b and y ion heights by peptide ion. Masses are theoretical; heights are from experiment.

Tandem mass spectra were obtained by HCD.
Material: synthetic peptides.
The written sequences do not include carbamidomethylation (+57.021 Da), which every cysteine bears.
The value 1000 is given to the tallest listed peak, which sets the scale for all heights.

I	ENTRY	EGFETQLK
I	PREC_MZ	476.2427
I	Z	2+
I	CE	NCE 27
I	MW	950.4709
"M/Z","INTENSITY","Ion"
"147.113","320","y1"
"187.071","96","b2"
"260.197","290","y2"
"309.676","3","y5^2+"
"334.140","40","b3"
"383.211","204","y6^2+"
"388.255","167","y3"
"411.721","7","y7^2+"
"463.182","4","b4"
"489.303","1000","y4"
"618.346","685","y5"
"765.414","219","y6"
"822.436","134","y7"
$$$$

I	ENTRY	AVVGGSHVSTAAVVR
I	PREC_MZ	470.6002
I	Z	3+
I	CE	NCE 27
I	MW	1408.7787
"M/Z","INTENSITY","Ion"
"171.113","202","b2"
"175.119","15","y1"
"258.169","2","y5^2+"
"270.181","18","b3"
"274.187","10","y2"
"327.203","3","b4"
"373.256","12","y3"
"444.293","24","y4"
"470.272","143","y9^2+"
"471.256","20","b6"
"513.788","16","y10^2+"
"515.330","17","y5"
"519.272","3","b12^2+"
"542.299","53","y11^2+"
"568.807","12","b13^2+"
"570.810","458","y12^2+"
"616.378","22","y6"
"620.344","1000","y13^2+"
"669.878","17","y14^2+"
"703.410","141","y7"
"802.478","64","y8"
"939.537","7","y9"
"966.500","6","b11"
$$$$

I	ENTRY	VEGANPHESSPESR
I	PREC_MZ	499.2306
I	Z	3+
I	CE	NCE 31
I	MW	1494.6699
"M/Z","INTENSITY","Ion"
"175.119","23","y1"
"229.118","222","b2"
"244.627","22","y4^2+"
"262.151","110","y2"
"286.140","17","b3"
"464.710","158","y8^2+"
"471.220","18","b5"
"488.246","57","y4"
"513.236","426","y9^2+"
"570.257","73","y10^2+"
"575.278","45","y5"
"605.776","43","y11^2+"
"634.287","1000","y12^2+"
"662.310","150","y6"
"698.808","577","y13^2+"
"791.353","134","y7"
"928.412","62","y8"
"1025.465","136","y9"
$$$$